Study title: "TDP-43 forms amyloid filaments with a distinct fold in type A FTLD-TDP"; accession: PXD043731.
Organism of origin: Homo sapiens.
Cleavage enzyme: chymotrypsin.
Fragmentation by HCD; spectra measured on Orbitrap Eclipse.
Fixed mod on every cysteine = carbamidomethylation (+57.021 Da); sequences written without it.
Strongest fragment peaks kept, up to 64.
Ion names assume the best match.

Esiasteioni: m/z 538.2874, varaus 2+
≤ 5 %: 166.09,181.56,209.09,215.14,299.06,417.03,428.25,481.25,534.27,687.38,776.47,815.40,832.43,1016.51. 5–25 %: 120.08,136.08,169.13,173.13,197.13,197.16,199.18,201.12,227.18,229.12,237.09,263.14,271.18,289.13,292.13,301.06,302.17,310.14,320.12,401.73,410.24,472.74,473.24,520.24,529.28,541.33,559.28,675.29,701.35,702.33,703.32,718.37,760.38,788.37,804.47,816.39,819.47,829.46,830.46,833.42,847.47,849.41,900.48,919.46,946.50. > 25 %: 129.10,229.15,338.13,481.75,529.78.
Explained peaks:
y(2)-NH3 271.18
b(9)^2 472.74
p-H2O^2 529.28
p-NH3^2 529.78
b(7) 675.29
a(8) 760.38
b(8) 788.37
y(8)-NH3 815.40
y(8) 832.43
y(9) 919.46
Best candidate: RSGEGMGIRL (prob. 0.90)
Formula: C43H78N16O14S
Share of listed intensity explained: 13%
Bonds covered: 5 of 9
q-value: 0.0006
Protein's organism: Homo sapiens
Residues whose order the peaks leave open: G3-G7